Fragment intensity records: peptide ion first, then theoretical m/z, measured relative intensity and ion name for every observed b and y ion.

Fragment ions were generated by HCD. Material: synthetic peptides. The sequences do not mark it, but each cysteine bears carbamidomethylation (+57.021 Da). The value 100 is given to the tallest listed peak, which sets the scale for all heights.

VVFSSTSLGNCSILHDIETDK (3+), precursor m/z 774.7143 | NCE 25
147.113 6 y1
199.144 57 b2
346.213 9 b3
363.187 2 y3
433.245 2 b4
492.230 2 y4
605.314 4 y5
720.341 4 y6
751.351 30 y13 2+
807.893 11 y14 2+
821.440 6 b8
851.409 24 y15 2+
857.400 6 y7
901.933 19 y16 2+
945.449 30 y17 2+
970.484 4 y8
980.478 6 b18 2+
988.965 41 y18 2+
1062.499 100 y19 2+
1170.600 2 y10
1501.695 2 y13

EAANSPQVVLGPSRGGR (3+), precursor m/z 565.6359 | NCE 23
201.087 8 b2
272.124 3 b3
315.178 2 y6 2+
343.688 9 y7 2+
386.167 2 b4
400.230 8 y8 2+
449.764 15 y9 2+
473.199 3 b5
499.299 9 y10 2+
563.328 6 y11 2+
611.854 100 y12 2+
655.370 41 y13 2+
703.873 4 b14 2+
712.392 24 y14 2+
747.910 24 y15 2+
783.429 1 y16 2+

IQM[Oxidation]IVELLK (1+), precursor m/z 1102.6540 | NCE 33
147.113 4 y1
242.150 45 b2
260.197 12 y2
373.281 22 y3
389.185 100 b3
502.269 33 b4
502.324 36 y4
601.338 18 b5
601.392 26 y5
714.476 12 y6
730.380 70 b6
843.464 38 b7
861.511 9 y7
956.549 8 b8
989.570 3 y8